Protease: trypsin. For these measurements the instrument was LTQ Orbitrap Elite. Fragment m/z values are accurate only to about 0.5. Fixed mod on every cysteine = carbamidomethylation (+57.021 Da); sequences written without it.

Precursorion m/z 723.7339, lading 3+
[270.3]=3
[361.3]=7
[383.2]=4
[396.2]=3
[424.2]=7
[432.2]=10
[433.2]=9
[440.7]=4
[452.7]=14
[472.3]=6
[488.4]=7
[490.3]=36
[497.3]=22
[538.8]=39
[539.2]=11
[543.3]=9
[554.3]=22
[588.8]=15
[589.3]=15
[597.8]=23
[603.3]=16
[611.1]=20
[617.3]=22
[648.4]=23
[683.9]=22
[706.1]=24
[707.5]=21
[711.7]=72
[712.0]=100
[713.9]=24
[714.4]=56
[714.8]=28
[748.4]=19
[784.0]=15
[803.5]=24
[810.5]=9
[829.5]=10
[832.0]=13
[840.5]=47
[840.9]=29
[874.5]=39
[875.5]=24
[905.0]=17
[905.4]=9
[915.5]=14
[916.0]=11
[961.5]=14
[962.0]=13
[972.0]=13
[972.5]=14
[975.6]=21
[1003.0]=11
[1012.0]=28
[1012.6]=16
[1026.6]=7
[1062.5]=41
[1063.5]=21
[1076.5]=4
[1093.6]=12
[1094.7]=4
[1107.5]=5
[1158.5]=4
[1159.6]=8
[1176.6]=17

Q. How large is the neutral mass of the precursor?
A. The m/z less the proton mass (1.00728), all multiplied by 3, is 2168.180 Da.

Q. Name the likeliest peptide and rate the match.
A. GRIPVIAGTGANSTAEAIELTK
Confidence: 0.99
Competing matches: none

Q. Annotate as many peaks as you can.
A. 840.5 = b18^2, 1062.5 = y10, 874.5 = y8, 490.3 = y4, 1012.0 = b21^2, 875.5 = y8 iso1, 803.5 = y7, 597.8 = b13^2, 648.4 = b14^2, 683.9 = b15^2, 497.3 = b11^2, 554.3 = b12^2, 1063.5 = y10 iso1, 975.6 = y9, 707.5 = b7, 748.4 = b16^2, 905.0 = b19^2, 1176.6 = y11, 603.3 = y5, 784.0 = b17^2, 588.8 = y11^2 or b13-H2O^2, 961.5 = b20^2, 1003.0 = b21-H2O^2, 1159.6 = y11-NH3, 424.2 = b4, 361.3 = y3, 472.3 = y4-H2O, 1107.5 = b12, 383.2 = b8^2, 1158.5 = y11-H2O, 396.2 = a4

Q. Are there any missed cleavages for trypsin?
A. Total missed: 1 (after R2).

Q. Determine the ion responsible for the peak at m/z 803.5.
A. The peak at m/z 803.5 is assigned to y7, which represents the last 7 residues (EAIELTK), charge 1+.

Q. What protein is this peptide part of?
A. 4-hydroxy-tetrahydrodipicolinate synthase (dapA, A0A1E7YVX1), residues 69 to 90.